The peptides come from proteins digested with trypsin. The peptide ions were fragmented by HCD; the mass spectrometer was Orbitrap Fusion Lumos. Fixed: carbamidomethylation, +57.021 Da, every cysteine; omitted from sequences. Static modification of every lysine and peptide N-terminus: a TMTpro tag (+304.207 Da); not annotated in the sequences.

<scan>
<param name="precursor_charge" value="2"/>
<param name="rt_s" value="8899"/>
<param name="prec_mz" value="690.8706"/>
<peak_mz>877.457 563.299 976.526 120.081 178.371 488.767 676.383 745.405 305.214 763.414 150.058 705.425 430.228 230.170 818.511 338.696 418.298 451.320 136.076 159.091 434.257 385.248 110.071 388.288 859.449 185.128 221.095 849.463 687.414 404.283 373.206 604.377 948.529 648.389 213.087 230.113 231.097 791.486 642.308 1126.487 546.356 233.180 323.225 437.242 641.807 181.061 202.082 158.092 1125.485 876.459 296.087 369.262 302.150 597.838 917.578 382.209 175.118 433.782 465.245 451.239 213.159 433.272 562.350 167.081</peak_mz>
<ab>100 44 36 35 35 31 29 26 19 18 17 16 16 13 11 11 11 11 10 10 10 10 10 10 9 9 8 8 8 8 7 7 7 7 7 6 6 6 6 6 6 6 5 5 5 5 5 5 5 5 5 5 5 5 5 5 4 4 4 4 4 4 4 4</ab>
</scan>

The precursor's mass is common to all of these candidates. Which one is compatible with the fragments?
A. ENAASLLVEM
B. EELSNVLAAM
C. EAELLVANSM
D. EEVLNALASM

Choice B (EELSNVLAAM). For the b and y ions, the match counts are 2 for A, 8 for B, 3 for C and 3 for D.

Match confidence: 0.99
Ion assignments:
150.058 → y1
221.095 → y2
305.214 → intact tag
434.257 → b1
563.299 → b2
648.389 → a3
676.383 → b3
745.405 → b4-18
763.414 → b4
849.463 → a5
859.449 → b5-18
877.457 → b5
948.529 → a6
976.526 → b6